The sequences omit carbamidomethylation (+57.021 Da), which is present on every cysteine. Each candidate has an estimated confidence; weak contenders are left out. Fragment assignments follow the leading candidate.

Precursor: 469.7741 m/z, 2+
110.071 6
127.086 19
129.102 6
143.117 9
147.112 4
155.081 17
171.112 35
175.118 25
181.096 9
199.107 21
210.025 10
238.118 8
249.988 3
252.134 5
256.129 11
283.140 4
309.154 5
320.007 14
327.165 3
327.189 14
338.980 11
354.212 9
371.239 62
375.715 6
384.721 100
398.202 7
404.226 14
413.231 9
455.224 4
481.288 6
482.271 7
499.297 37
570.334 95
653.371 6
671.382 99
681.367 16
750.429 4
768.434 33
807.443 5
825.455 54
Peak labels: y1 +R = 175.118 | y3 +PV = 371.239 | y4 +Q = 499.297 | y5 +A = 570.334 | y6 +T = 671.382 | y7 +P = 768.434 | y7++ = 384.721 | y8 +G = 825.455 | y8++ = 413.231 | b2 +LG = 171.112 | y3-NH3 = 354.212 | y4-H2O = 481.288 | y4-NH3 = 482.271 | y6-H2O = 653.371 | y6-H2O++ = 327.189 | y7-H2O = 750.429 | y7-H2O++ = 375.715 | y8-H2O = 807.443 | y8-H2O++ = 404.226 | a2 = 143.117 | int GP-CO = 127.086 | int GP = 155.081 | int PT-H2O = 181.096 | int PT = 199.107 | int GPT-H2O = 238.118 | int GPT = 256.129 | int GPTA = 327.165 | int PTAQ = 398.202
Top hit: LGPTAQPVR
Posterior probability: 99%
Mods: none | Monoisotopic mass: 937.5345 Da | Precursor error: -0.9 ppm | Backbone bonds with an ion: 7 of 8 | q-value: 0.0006 | Order not fixed by the main ion series: P7-V8

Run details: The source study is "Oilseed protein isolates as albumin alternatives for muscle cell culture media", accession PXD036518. The sample: organism: Brassica napus; material: rapeseed protein isolate; extract: alkaline extraction, acid precipitation, soluble at pH 7.2, ultrafiltration 3 kDa. Proteolysis was carried out with trypsin. The instrument was Orbitrap Exploris 480, and the fragmentation method was HCD.